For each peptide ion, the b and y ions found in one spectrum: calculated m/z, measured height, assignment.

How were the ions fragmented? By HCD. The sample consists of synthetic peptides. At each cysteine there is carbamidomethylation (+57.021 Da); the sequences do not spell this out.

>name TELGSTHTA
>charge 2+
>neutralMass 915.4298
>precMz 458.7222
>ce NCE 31
         m/e      rel_int   annotation
     191.103            3           y2
     231.098          100           b2
     328.162           29           y3
     344.182            2           b3
     429.209            9           y4
     516.241            6           y5
     573.263           45           y6
     686.347           55           y7
     815.389            3           y8
$$$$

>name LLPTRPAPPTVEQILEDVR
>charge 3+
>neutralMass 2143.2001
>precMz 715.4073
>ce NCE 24
         m/e      rel_int   annotation
     175.119            5           y1
     227.175           26           b2
     274.187           13           y2
     389.214            5           y3
     501.267            3         y8++
     518.257           17           y4
     550.801            2         y9++
     631.341           36           y5
     636.869            3        b12++
     698.378           10        y12++
     700.898           16        b13++
     744.425           19           y6
     749.467            8           b7
     757.440           11        b14++
     872.484           13           y7
     959.523          100        y17++
    1001.526           11           y8
$$$$

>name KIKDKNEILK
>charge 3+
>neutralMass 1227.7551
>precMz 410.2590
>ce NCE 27
         m/e      rel_int   annotation
     147.113           47           y1
     242.186            9           b2
     260.197           13           y2
     307.205            6         b5++
     364.227            7         b6++
     372.734            8         y6++
     373.281           10           y3
     428.748           11         b7++
     430.248            5         y7++
     485.290           35         b8++
     494.295           53         y8++
     502.324           14           y4
     541.832           25         b9++
     550.837          100         y9++
     613.403            6           b5
     616.366           17           y5
     744.461            5           y6
     859.488           20           y7
     969.573            5           b8
$$$$

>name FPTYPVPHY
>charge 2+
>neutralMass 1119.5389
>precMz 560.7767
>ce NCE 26
         m/e      rel_int   annotation
     182.081            6           y1
     245.128           25           b2
     306.661            8         y5++
     319.140            7           y2
     346.176           15           b3
     388.192            3         y6++
     416.193           66           y3
     438.716            1         y7++
     470.240           21         b8++
     487.243          100         y8++
     509.239           13           b4
     515.261            3           y4
     606.292            2           b5
     612.314           81           y5
     705.361           13           b6
     775.377           30           y6
     802.413            7           b7
     876.425           42           y7
     939.472            2           b8
     973.478            9           y8
$$$$

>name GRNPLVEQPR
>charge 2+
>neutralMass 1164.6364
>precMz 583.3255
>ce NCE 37
         m/e      rel_int   annotation
     175.119           21           y1
     214.130           39           b2
     269.658            3         b5++
     272.172           26           y2
     319.193            2         b6++
     328.173           35           b3
     383.714            1         b7++
     400.230           34           y3
     419.743           17         y7++
     425.226            1           b4
     476.764            1         y8++
     529.273           31           y4
     538.310           18           b5
     554.815            5         y9++
     628.341           45           y5
     637.378           28           b6
     741.425           20           y6
     766.421           51           b7
     838.478          100           y7
     894.479           35           b8
     952.521           45           y8
     991.532            3           b9
$$$$

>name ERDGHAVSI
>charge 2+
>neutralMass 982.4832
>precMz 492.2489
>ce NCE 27
         m/e      rel_int   annotation
     132.102            4           y1
     219.134           26           y2
     286.151            1           b2
     298.133           31         b5++
     318.202            3           y3
     333.651          100         b6++
     383.186           64         b7++
     389.239            1           y4
     401.178            1           b3
     426.702           39         b8++
     427.728            2         y8++
     458.199            1           b4
     595.258           14           b5
     666.295           27           b6
     698.347            1           y7
     765.364           21           b7
     852.396            2           b8
$$$$

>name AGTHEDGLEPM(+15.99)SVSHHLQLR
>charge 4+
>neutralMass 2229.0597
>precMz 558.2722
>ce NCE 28
         m/e      rel_int   annotation
     175.119            2           y1
     288.203            1           y2
     333.706            5         y5++
     367.172            2           b4
     391.177            2         b8++
     402.235            2         y6++
     408.549            1       y10+++
     416.262            4           y3
     440.900          100       y11+++
     445.751            6         y7++
     455.699            5         b9++
     495.286            3         y8++
     496.215            3           b5
     529.346            7           y4
     538.802           17         y9++
     611.242            3           b6
     612.319           10        y10++
     660.846           78        y11++
     666.405            6           y5
     668.263           16           b7
     720.348            1       y19+++
     725.367            3        y12++
     781.348           33           b8
     803.464            2           y6
     890.495            5           y7
     910.390           27           b9
    1076.596            3           y9
$$$$

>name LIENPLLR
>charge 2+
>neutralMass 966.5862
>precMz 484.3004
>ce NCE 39
         m/e      rel_int   annotation
     175.119           26           y1
     227.175           17           b2
     249.674            6         y4++
     288.203            8           y2
     306.695            1         y5++
     356.218            2           b3
     401.287            4           y3
     470.261            1           b4
     498.340           46           y4
     567.314            2           b5
     612.383           39           y5
     741.425          100           y6
     854.509           17           y7
$$$$

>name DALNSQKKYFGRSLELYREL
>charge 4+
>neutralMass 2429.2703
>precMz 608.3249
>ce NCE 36
         m/e      rel_int   annotation
     132.102            4           y1
     187.071           43           b2
     300.155            6           b3
     414.198            1           b4
     417.246            2           y3
     501.230            1           b5
     524.775            1         b9++
     558.638            3       y13+++
     580.309           10           y4
     589.830            2         y9++
     601.337            5       y14+++
     618.341           14        y10++
     644.023            3       y15+++
     673.034           37       y16+++
     691.875           36        y11++
     693.393           10           y5
     711.048          100       y17+++
     748.743           79       y18+++
     772.422            7       y19+++
     773.407           51        y12++
     822.436            4           y6
     837.454           33        y13++
     885.479            1           b8
     901.502           18        y14++
     935.520            1           y7
     965.531            4        y15++
    1009.047            7        y16++
    1022.552            2           y8
    1066.068            2        y17++
$$$$

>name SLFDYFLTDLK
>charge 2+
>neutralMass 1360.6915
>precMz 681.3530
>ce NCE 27
         m/e      rel_int   annotation
     147.113            6           y1
     201.123           75           b2
     260.197           14           y2
     348.192            9           b3
     375.224           10           y3
     450.247            3         y7++
     463.219           11           b4
     476.271           23           y4
     581.295           13         y9++
     589.356           27           y5
     626.282            4           b5
     637.837            1        y10++
     736.424           43           y6
     773.350            2           b6
     886.435            1           b7
     899.487           43           y7
     987.482            1           b8
    1014.514           58           y8
    1102.509            1           b9
    1161.583          100           y9
    1215.593            1          b10
    1274.667            1          y10
$$$$

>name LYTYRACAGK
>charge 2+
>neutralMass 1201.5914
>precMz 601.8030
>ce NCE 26
         m/e      rel_int   annotation
     147.113           12           y1
     204.134           20           y2
     275.171           12           y3
     277.155           26           b2
     378.202            9           b3
     413.205            2         y7++
     435.202            5           y4
     463.729           40         y8++
     506.239            7           y5
     545.261           53         y9++
     662.340            7           y6
     697.367            7           b5
     768.404            3           b6
     825.404           20           y7
     926.451          100           y8
     928.435           12           b7
     999.472           26           b8
    1056.493           25           b9
    1089.515           17           y9
$$$$